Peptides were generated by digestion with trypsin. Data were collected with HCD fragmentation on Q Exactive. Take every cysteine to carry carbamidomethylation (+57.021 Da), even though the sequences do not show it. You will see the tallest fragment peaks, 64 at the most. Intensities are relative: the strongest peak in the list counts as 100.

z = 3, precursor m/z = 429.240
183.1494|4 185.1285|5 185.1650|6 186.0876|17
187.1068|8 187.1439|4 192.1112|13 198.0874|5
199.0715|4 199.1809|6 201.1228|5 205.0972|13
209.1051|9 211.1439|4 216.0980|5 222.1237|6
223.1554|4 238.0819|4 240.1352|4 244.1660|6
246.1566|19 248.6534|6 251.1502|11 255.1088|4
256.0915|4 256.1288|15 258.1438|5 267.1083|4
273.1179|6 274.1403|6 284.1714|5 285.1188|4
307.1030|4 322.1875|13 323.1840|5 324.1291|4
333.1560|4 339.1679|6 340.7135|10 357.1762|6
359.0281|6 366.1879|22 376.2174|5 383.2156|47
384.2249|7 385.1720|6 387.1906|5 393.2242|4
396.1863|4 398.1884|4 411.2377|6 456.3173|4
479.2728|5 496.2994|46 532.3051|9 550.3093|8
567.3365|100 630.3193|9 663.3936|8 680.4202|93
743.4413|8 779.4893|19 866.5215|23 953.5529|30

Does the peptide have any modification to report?
No modifications to list.

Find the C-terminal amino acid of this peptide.
Arginine (R)

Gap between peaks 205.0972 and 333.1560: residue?
The interval measures 128.0588 and matches glutamine (Q), residue mass 128.0586.

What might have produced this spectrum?
FGQSSVLAIHAR
Estimated confidence: near certain
Competing matches: none in contention

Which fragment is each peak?
246.1566 is y2 +AR, 383.2156 is y3 +H, 192.1112 is y3(2+), 496.2994 is y4 +I, 248.6534 is y4(2+), 567.3365 is y5 +A, 284.1714 is y5(2+), 680.4202 is y6 +L, 340.7135 is y6(2+), 779.4893 is y7 +V, 866.5215 is y8 +S, 953.5529 is y9 +S, 205.0972 is b2 +FG, 333.1560 is b3 +Q, 366.1879 is y3-NH3, 479.2728 is y4-NH3, 550.3093 is y5-NH3, 663.3936 is y6-NH3, 532.3051 is y10-H2O(2+), 185.1285 is internal-LA, 186.0876 is internal-GQ, 187.1068 is internal-SV, 198.0874 is internal-QS-H2O, 209.1051 is internal-HA, 216.0980 is internal-QS, 223.1554 is internal-IH-CO, 251.1502 is internal-IH, 255.1088 is internal-GQS-H2O, 256.1288 is internal-SSV-H2O, 273.1179 is internal-GQS, 274.1403 is internal-SSV, 322.1875 is internal-AIH, 393.2242 is internal-AIHA

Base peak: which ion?
The signal at m/z 567.3365 is annotated y5: the last 5 residues (AIHAR), charge 1+.

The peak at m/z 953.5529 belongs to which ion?
m/z 953.5529 is due to y9, that is, the last 9 residues (SSVLAIHAR), charge 1+.

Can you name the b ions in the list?
b2 and b3.